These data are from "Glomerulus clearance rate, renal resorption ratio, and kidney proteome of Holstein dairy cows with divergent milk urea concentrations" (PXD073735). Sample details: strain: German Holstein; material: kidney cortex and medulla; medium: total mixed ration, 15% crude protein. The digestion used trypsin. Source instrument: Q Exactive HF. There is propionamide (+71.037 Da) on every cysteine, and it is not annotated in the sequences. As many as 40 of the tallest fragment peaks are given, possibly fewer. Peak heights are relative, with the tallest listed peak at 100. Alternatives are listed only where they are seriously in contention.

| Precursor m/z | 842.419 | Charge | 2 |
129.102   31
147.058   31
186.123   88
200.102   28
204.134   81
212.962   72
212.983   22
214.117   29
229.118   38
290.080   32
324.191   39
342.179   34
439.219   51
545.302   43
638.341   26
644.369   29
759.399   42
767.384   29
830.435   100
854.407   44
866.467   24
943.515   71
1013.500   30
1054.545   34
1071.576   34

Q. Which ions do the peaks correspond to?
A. {"y2 +GK": 204.134, "y5 +NNI": 545.302, "y6 +V": 644.369, "y7 +D": 759.399, "y8 +A": 830.435, "y9 +L": 943.515, "y10 +Q": 1071.576, "b3 +(pyro)-QVI": 324.191, "b4 +D": 439.219, "b7 +CQL": 854.407, "y1-H2O": 129.102, "y2-H2O": 186.123, "y10-NH3": 1054.545, "int(VN)": 214.117, "int(ID)": 229.118, "int(DC)": 290.080, "int(NNI)": 342.179}

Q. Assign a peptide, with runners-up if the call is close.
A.
1) (pyro)-QVIDCQLADVNNIGK (0.99)

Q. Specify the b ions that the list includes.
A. b3, b4 and b7.